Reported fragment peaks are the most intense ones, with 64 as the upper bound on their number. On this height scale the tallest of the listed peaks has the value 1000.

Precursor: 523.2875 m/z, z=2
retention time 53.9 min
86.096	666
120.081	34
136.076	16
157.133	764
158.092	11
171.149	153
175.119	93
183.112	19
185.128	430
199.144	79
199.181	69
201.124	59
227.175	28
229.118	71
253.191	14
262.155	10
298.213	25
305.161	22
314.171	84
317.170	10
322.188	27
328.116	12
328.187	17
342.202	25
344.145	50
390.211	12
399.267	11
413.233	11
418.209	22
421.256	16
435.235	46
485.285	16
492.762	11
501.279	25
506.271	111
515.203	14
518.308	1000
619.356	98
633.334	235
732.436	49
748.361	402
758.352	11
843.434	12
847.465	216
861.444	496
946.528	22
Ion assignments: 175.12 y1 +R, 322.19 y2 +F, 421.26 y3 +V, 518.31 y4 +P, 633.33 y5 +D, 317.17 y5^2, 748.36 y6 +D, 861.44 y7 +L, 185.13 b2 +AL, 298.21 b3 +L, 413.23 b4 +D, 158.09 y1-NH3, 305.16 y2-NH3, 501.28 y4-NH3, 843.43 y7-H2O, 157.13 a2, 199.18 LL-CO internal, 201.12 LD-CO internal, 227.18 LL internal, 229.12 LD internal, 328.12 DDP internal, 342.20 LLD internal, 344.15 LDD internal, 86.10 imm L/I, 120.08 imm F
Sequences that fit: {"ALLDDPVFR": "secure, 99%"}
Elemental formula: C48H76N12O14
Intensity explained: 82%
Bonds covered: 7 of 8
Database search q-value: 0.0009
Order not shown by the fragments: A1-L2

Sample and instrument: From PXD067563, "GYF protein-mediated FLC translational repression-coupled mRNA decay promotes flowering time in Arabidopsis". The analysed material came from Arabidopsis thaliana. The sample: material: seedlings; time: 1 week old; genotype: gyf-1 complemented with pGYF1-GYF1-GFP; treatment: GFP-Trap pull-down; extract: GFP-Trap immunoprecipitate, on-bead digest. The protein sample was treated with trypsin for digestion. MS2 spectra: HCD, acquired on Orbitrap Eclipse.